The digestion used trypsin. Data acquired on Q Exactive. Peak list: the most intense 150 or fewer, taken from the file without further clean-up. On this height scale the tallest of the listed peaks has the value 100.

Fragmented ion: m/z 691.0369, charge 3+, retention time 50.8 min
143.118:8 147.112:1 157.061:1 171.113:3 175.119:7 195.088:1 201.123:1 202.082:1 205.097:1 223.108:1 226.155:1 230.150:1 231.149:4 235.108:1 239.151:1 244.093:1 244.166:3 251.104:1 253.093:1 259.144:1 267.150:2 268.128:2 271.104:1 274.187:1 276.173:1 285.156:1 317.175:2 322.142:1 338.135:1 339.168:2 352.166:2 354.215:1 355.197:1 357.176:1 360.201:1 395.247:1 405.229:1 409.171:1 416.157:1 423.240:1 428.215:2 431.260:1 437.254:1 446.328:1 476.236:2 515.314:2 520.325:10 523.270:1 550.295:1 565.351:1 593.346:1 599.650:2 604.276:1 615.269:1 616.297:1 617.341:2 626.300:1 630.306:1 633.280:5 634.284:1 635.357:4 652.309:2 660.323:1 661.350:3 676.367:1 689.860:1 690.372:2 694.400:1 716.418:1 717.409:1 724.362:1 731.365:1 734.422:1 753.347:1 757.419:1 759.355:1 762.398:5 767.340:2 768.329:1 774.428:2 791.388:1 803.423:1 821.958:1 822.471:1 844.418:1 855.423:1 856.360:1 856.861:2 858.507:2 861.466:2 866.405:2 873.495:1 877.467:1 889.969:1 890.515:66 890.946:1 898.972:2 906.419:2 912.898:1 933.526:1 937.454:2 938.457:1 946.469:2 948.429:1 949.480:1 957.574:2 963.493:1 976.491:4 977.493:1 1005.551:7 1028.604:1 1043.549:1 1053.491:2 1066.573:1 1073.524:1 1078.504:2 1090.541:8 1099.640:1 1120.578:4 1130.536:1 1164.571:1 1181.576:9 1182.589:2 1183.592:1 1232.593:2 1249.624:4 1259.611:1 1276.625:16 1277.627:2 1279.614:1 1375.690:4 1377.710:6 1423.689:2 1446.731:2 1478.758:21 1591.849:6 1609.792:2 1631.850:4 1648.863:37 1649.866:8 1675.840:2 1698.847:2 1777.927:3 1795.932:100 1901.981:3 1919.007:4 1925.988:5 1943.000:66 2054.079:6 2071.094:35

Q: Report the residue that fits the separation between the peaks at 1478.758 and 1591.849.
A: The difference is 113.091, which corresponds to leucine or isoleucine (L/I), residue mass 113.084.

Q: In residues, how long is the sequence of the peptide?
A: The peptide has 17 residues.

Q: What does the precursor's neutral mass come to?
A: The neutral mass is 2070.089 Da, from (m/z − 1.00728) × 3.

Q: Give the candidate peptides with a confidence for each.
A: KFFGLTKEDDVRDFVVR
Conf.: 99%

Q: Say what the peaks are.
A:
y1: 175.119
internal-FG: 205.097
internal-TK: 230.150
b2-NH3: 259.144
y2: 274.187
b2: 276.173
internal-FFG: 352.166
a3: 395.247
b3-H2O: 405.229
b3: 423.240
y7-NH3++: 437.254
y4: 520.325
y14+++: 550.295
a5: 565.351
b5: 593.346
y10-H2O++: 616.297
y5-H2O: 617.341
y5: 635.357
b6: 694.400
y12-NH3++: 731.365
y6-NH3: 774.428
y7-NH3: 873.495
y15-NH3++: 889.969
y7: 890.515
b15-NH3++: 890.946
b8-H2O: 933.526
y16-NH3++: 963.493
y8: 1005.551
b9: 1066.573
y9: 1120.578
b10-NH3: 1164.571
b10: 1181.576
b10 isotope: 1182.589
b10 2nd isotope: 1183.592
y10-NH3: 1232.593
y10: 1249.624
y11: 1377.710
y12: 1478.758
y13: 1591.849
y14-NH3: 1631.850
y14: 1648.863
y14 isotope: 1649.866
b14: 1698.847
y15-H2O: 1777.927
y15: 1795.932
y16-NH3: 1925.988
y16: 1943.000
precursor: 2071.094
Probable co-eluting peptide: GINSSYAVWNDVTGKAEEK (3+), giving y1 147.112, b2 171.113, b3 285.156, y4 476.236, y6 661.350, y7 762.398, y8 861.466, y9 976.491, y10 1090.541, y11 1276.625, y12 1375.690, y13 1446.731, y14 1609.792